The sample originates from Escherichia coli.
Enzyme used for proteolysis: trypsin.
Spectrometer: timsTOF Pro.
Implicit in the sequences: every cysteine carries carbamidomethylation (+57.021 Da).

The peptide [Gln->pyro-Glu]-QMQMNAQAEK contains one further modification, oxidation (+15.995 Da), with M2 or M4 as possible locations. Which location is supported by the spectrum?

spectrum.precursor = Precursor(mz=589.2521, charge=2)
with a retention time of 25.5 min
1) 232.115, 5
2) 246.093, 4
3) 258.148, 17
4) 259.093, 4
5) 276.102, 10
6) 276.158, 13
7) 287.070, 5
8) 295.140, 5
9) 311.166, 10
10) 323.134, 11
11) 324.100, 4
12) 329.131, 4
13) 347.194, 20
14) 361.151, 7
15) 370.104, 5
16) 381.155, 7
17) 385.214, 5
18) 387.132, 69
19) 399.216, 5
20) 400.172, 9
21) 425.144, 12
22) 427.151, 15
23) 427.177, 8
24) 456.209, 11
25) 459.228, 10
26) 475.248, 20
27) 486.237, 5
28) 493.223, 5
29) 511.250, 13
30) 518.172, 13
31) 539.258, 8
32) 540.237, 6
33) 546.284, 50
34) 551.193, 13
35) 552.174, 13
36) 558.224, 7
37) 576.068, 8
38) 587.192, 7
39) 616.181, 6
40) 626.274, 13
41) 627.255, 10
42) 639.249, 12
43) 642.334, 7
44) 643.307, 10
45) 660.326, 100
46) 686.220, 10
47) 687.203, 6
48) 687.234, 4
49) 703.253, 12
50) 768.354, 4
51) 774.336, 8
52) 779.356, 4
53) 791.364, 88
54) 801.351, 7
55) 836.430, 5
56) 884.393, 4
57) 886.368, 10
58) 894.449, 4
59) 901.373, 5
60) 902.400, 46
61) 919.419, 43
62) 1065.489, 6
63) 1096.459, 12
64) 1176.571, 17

The observation of b3 at 387.132, y7 at 791.364 and y8 at 919.419 is consistent with M2 and inconsistent with M4. The position is M2, as in [Gln->pyro-Glu]-QM[Oxidation]QMNAQAEK.

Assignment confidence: secure
Fragment ions:
  276.158 y2
  347.194 y3
  475.248 y4
  546.284 y5
  660.326 y6
  791.364 y7
  919.419 y8
  387.132 b3
  518.172 b4
  703.253 b6
  258.148 y2-H2O
  643.307 y6-NH3
  774.336 y7-NH3
  902.400 y8-NH3
  323.134 b3-CH4SO
  370.104 b3-NH3
  639.249 b6-CH4SO
  686.220 b6-NH3
  276.102 int. M[Oxidation]Q